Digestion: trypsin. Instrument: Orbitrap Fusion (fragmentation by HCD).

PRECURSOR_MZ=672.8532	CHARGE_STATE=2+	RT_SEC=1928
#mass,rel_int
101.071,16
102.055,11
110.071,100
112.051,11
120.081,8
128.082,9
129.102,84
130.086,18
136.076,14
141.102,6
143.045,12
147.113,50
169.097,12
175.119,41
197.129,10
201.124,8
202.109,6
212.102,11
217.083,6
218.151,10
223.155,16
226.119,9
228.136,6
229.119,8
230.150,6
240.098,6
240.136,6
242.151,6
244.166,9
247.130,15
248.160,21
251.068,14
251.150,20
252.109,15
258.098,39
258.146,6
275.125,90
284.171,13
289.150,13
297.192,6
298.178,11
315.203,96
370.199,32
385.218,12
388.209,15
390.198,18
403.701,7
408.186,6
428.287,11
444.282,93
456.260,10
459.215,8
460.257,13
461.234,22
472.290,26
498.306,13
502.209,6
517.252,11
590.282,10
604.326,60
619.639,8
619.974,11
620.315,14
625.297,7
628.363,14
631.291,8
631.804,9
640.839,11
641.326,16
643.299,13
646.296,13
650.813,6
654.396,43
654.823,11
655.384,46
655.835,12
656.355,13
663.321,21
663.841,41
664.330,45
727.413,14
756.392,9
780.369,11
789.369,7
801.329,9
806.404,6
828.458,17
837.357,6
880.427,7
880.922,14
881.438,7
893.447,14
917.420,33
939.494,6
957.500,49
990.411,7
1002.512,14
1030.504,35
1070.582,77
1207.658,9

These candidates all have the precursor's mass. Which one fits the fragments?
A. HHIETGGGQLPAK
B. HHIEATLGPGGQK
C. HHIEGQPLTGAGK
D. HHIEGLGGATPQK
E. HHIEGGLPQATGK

A, that is, HHIETGGGQLPAK. The counts of b and y ions that match are 16 for A, 9 for B, 9 for C, 9 for D and 10 for E.

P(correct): 0.99
Peaks accounted for:
147.113 y1
218.151 y2
315.203 y3
428.287 y4
727.413 y8
828.458 y9
957.500 y10
1070.582 y11
604.326 y12^2+
275.125 b2
388.209 b3
517.252 b4
789.369 b8
917.420 b9
459.215 b9^2+
1030.504 b10
129.102 y1-H2O
130.086 y1-NH3
201.124 y2-NH3
297.192 y3-H2O
298.178 y3-NH3
939.494 y10-H2O
370.199 b3-H2O
247.130 a2
1002.512 a10
141.102 int(PA-CO)
169.097 int(PA)
223.155 int(HI-CO)
242.151 int(QL)
251.150 int(HI)
101.071 imm. Q
102.055 imm. E
110.071 imm. H